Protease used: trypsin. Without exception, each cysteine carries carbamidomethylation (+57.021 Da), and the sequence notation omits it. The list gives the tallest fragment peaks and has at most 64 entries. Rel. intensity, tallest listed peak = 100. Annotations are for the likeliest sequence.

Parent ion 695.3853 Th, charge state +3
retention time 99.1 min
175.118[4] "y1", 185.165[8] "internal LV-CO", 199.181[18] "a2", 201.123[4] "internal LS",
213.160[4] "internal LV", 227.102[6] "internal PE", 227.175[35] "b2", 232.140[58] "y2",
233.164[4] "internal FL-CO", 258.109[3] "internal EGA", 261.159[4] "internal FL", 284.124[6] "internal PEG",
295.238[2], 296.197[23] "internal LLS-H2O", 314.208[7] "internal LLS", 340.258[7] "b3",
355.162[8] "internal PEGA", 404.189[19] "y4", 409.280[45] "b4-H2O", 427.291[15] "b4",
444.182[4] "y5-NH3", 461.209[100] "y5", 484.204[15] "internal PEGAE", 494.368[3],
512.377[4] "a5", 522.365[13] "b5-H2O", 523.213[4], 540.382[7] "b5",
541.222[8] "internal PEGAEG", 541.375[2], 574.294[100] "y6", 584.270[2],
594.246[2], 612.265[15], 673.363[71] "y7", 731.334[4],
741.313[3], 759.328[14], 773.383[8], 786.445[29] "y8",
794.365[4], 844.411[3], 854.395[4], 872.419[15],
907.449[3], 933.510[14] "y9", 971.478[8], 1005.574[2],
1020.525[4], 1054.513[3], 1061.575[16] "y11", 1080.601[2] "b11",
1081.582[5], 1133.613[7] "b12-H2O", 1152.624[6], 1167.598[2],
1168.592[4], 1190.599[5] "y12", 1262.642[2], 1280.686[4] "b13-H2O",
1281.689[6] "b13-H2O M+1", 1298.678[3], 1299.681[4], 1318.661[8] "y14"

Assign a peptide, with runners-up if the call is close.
{"ILLSIPEGAEGAFLVIGGDGR": "almost certain"}

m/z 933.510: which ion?
You are looking at y9 at m/z 933.510, which corresponds to the last 9 residues (FLVIGGDGR), charge 1+.

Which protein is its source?
Phosphoglucomutase (SMACR_04221, A0A8S8ZTC5), residues 41 to 61.

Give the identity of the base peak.
What appears at m/z 574.294 is y6, namely the last 6 residues (IGGDGR), charge 1+.